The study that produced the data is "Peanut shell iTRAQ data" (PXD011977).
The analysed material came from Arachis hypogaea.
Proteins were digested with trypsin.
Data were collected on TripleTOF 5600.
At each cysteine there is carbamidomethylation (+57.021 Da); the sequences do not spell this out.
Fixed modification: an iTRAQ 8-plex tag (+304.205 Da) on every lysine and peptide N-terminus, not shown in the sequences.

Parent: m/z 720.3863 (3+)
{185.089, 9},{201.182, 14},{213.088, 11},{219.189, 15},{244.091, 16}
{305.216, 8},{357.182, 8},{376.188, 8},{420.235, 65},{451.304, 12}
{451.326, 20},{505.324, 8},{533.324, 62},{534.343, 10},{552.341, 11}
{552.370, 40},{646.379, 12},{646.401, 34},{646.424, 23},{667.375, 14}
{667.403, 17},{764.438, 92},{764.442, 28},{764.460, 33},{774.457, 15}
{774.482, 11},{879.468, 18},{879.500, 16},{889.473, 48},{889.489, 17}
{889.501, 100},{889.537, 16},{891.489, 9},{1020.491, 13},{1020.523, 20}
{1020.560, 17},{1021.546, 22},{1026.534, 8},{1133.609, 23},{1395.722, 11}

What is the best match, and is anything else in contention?
- DILQDMLFDPDTK (99%)

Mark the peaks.
185.089 = int. DP-CO, 213.088 = int. DP, 244.091 = int. QD, 376.188 = int. LFD, 420.235 = b1, 451.326 = y1, 505.324 = a2, 533.324 = b2, 534.343 = y2-H2O, 552.370 = y2, 646.401 = b3, 667.403 = y3, 764.442 = y4, 774.457 = b4, 879.468 = y5, 889.489 = b5, 1020.523 = b6, 1026.534 = y6, 1133.609 = b7, 1395.722 = b9

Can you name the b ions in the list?
b1, b2, b3, b4, b5, b6, b7 and b9.